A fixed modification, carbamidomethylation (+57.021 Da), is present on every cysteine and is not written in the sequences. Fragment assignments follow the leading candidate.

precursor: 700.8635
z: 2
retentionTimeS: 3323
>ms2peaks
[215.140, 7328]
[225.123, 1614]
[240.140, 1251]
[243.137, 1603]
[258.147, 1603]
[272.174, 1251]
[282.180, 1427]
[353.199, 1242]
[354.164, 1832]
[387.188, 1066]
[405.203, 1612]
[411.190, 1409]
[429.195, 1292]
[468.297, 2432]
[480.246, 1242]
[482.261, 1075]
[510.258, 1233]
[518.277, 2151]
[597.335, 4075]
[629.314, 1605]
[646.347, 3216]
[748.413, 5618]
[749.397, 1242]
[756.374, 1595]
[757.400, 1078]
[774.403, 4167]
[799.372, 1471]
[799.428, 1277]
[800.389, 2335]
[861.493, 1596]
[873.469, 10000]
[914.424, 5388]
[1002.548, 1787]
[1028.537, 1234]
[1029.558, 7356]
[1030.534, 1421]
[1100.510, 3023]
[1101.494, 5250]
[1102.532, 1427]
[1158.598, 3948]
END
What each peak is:
405.203: y3 +EEK
518.277: y4 +L
646.347: y5 +Q
774.403: y6 +Q
873.469: y7 +V
1029.558: y9 +GV
1158.598: y10 +E
243.137: b2 +EL
429.195: b4 +EG
258.147: y2-H2O
387.188: y3-H2O
629.314: y5-NH3
756.374: y6-H2O
225.123: b2-H2O
354.164: b3-H2O
411.190: b4-H2O
510.258: b5-H2O
215.140: a2
Match: ELEGVVQQLEEK (secure)
PTMs: none | Chemical formula: C60H101N15O23 | Monoisotopic mass: 1399.7195 Da | Precursor mass error: -5.0 ppm | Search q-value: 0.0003

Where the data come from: Species sampled: Oncorhynchus mykiss. The sample: material: posterior intestinal mucosa; treatment: Yersinia ruckeri biotype 2 (A7959-11) bath exposure; time: 3 days post exposure; extract: FASP tryptic digest. The proteins were cleaved with trypsin. The mass spectrometer was TripleTOF 5600.